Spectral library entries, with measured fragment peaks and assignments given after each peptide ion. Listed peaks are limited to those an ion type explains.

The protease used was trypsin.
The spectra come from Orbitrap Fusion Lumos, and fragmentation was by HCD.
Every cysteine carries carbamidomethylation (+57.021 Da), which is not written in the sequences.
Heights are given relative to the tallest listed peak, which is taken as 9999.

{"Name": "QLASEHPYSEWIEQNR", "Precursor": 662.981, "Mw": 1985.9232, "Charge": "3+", "masses": [110.072, 136.076, 159.092, 175.120, 214.156, 242.151, 417.222, 546.266, 648.312, 656.981, 659.350, 845.429, 873.401, 1061.505, 1125.490, 1321.619], "heights": [2523, 6064, 6701, 2009, 3692, 1798, 2584, 9999, 2659, 6936, 6106, 3881, 5616, 2787, 4046, 2609], "ion": ["Imm-H", "Imm-Y", "Imm-W", "y_1", "a_2", "b_2", "y_3", "y_4", "b_6-H2O", "prec-H2O(3+)", "y_5", "y_6", "y_14(2+)", "y_8", "b_10-NH3", "y_10"]}
Chance of being right: 99%

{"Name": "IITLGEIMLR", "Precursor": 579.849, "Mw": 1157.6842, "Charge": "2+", "masses": [84.045, 86.097, 102.055, 104.053, 175.120, 199.181, 227.176, 310.214, 328.225, 532.332, 661.379, 718.395, 831.480, 932.527], "heights": [1269, 9999, 1095, 512, 1439, 9452, 3969, 1396, 1546, 660, 641, 4743, 1695, 7099], "ion": ["Imm-E-H2O", "Imm-L/I", "Imm-E", "Imm-M", "y_1", "a_2", "b_2", "b_3-H2O", "b_3", "y_4", "y_5", "y_6", "y_7", "y_8"]}
Chance of being right: 99%

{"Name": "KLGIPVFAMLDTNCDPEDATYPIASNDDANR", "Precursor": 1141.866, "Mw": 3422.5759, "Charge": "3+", "masses": [136.076, 175.119, 183.149, 211.144, 227.103, 289.162, 342.130, 344.198, 360.200, 384.298, 412.293, 413.168, 415.235, 475.227, 514.216, 536.756, 546.276, 590.254, 608.415, 618.288, 659.360, 677.279, 704.297, 755.483, 791.330, 826.520, 862.367, 874.891, 957.561, 975.452, 1008.975, 1044.497, 1054.494, 1055.485, 1070.645, 1072.504, 1086.013, 1086.514, 1095.015, 1095.519, 1167.546, 1185.671, 1235.567, 1336.615, 1400.760, 1407.654, 1675.818], "heights": [303, 312, 474, 299, 275, 221, 674, 233, 453, 279, 1843, 386, 281, 453, 214, 1977, 247, 249, 666, 954, 223, 208, 488, 468, 1758, 638, 2423, 570, 530, 551, 241, 183, 202, 348, 462, 9999, 558, 815, 184, 281, 192, 394, 1460, 921, 199, 259, 481], "ion": ["Imm-Y", "y_1", "internal IP-CO", "internal IP", "internal PE", "y_2", "internal DPE", "internal PVF", "y_3", "a_4", "b_4", "internal PEDA", "internal PVFA", "y_4", "internal PEDAT", "y_10(2+)", "internal PVFAM", "y_5", "b_6", "y_11(2+)", "internal PVFAML", "internal PEDATY", "y_6", "b_7", "y_7", "b_8", "y_8", "y_16(2+)", "b_9", "y_9", "b_18(2+)", "b_19(2+)", "y_10-H2O", "y_10-NH3", "b_10", "y_10", "b_20-H2O(2+)", "b_20-NH3(2+)", "b_20(2+)", "b_20(2+)+i", "b_21-H2O(2+)", "b_11", "y_11", "y_12", "b_13", "y_13", "b_15"]}
Chance of being right: 99%

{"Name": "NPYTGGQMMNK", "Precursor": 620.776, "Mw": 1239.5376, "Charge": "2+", "masses": [129.103, 130.087, 136.076, 147.113, 184.109, 195.077, 212.104, 261.157, 357.160, 358.141, 375.168, 563.757, 765.340, 866.387, 1029.456], "heights": [9999, 2129, 6890, 3911, 1080, 1195, 1235, 1879, 3287, 1557, 1610, 1638, 3412, 3564, 1165], "ion": ["y_1-H2O", "y_1-NH3", "Imm-Y", "y_1", "a_2", "b_2-NH3", "b_2", "y_2", "b_3-H2O", "b_3-NH3", "b_3", "y_10(2+)", "y_7", "y_8", "y_9"]}
Chance of being right: 99%